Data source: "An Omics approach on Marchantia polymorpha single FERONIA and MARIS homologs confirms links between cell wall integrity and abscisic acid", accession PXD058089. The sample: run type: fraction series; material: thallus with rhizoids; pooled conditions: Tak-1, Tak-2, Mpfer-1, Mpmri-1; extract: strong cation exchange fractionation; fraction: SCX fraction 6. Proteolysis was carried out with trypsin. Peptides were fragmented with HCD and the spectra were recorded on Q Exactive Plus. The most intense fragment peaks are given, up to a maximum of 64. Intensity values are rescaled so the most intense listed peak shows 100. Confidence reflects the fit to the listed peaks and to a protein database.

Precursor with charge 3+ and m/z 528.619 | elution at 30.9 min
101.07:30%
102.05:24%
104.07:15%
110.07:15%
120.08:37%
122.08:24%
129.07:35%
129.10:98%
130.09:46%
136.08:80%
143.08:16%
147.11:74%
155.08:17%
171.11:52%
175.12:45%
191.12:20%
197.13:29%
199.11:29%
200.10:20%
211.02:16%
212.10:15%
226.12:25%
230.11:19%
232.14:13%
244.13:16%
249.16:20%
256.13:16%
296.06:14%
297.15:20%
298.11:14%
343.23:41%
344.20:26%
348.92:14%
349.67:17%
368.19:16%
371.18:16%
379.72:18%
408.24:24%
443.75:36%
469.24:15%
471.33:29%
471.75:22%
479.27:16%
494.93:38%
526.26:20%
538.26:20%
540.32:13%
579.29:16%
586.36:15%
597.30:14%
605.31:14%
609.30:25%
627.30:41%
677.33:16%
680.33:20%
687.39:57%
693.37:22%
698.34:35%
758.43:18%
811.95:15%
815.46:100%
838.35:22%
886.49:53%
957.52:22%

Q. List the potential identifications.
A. TPGAAASAAAGATDKPVK (99%)

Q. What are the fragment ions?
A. 147.11 [y1], 343.23 [y3], 471.33 [y4], 586.36 [y5], 687.39 [y6], 344.20 [y6++], 758.43 [y7], 379.72 [y7++], 815.46 [y8], 408.24 [y8++], 886.49 [y9], 443.75 [y9++], 957.52 [y10], 479.27 [y10++], 693.37 [y16++], 494.93 [y17+++], 199.11 [b2], 256.13 [b3], 469.24 [b6], 627.30 [b8], 698.34 [b9], 129.10 [y1-H2O], 130.09 [y1-NH3], 538.26 [b7-H2O], 609.30 [b8-H2O], 680.33 [b9-H2O], 171.11 [a2], 101.07 [int. GA-CO], 129.07 [int. GA], 143.08 [int. AA], 155.08 [int. PG], 197.13 [int. PV], 200.10 [int. GAA], 212.10 [int. AAS-H2O], 226.12 [int. PGA], 230.11 [int. AAS], 244.13 [int. DK], 297.15 [int. PGAA], 368.19 [int. PGAAA]